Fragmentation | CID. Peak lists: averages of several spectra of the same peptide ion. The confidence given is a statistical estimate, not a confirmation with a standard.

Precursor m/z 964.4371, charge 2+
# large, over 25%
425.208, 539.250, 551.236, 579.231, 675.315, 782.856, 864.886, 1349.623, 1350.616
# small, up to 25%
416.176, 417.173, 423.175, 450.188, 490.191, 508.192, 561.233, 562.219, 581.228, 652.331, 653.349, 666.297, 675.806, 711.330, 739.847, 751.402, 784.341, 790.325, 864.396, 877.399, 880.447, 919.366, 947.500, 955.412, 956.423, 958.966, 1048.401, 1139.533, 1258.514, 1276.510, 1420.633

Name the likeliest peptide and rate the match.
AEYSGAPNEEEVLNYSR
Confidence: 99%
Alternatives: none in contention

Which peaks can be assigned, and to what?
425.21 -> y3; 490.19 -> b5-H2O; 508.19 -> b5; 539.25 -> y4; 551.24 -> a6; 561.23 -> b6-H2O; 579.23 -> b6; 652.33 -> y5; 666.30 -> y11-H2O^2+; 675.32 -> y11^2+; 675.81 -> y11^2+ isotope; 751.40 -> y6; 782.86 -> y14^2+; 790.33 -> b8; 864.40 -> y15^2+; 880.45 -> y7; 919.37 -> b9; 955.41 -> precursor-H2O^2+; 1048.40 -> b10; 1258.51 -> b12-H2O; 1276.51 -> b12; 1349.62 -> y11; 1350.62 -> y11 isotope; 1420.63 -> y12

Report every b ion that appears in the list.
b5, b6, b8, b9, b10 and b12.

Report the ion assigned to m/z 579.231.
m/z 579.231: b6, the first 6 residues (AEYSGA), charge 1+.

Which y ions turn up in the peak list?
y3, y4, y5, y6, y7, y11, y12, y14 and y15.